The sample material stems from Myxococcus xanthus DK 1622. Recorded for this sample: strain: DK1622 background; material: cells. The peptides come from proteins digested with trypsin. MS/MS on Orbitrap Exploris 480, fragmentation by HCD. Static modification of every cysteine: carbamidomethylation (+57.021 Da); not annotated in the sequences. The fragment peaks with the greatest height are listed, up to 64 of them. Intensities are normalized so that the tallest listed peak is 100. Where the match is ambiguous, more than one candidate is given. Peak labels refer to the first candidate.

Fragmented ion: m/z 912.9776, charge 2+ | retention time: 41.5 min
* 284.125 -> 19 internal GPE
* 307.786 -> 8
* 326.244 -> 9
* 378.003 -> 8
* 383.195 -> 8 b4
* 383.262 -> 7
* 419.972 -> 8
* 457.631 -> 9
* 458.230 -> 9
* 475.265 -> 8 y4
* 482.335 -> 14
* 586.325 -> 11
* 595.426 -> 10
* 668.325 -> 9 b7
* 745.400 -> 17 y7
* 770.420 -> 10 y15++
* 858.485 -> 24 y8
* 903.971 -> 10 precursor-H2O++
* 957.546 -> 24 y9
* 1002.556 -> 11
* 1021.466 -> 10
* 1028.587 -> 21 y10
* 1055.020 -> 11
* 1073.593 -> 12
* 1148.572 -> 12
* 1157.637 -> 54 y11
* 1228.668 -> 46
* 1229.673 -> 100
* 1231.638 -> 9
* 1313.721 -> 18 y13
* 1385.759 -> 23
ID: DLGPEGVEAVLAQAAAWK - near certain
Chemical formula: C82H129N21O26; Error: -0.6 ppm; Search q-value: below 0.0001; Protein: N-succinylornithine carbamoyltransferase (argF, Q1D265); Protein positions: 9-26; Species: Myxococcus xanthus; Measured neutral mass: 1823.941 Da; Stretches of unproven order: D1-G3, G6-V7, A12-A14, A15-K18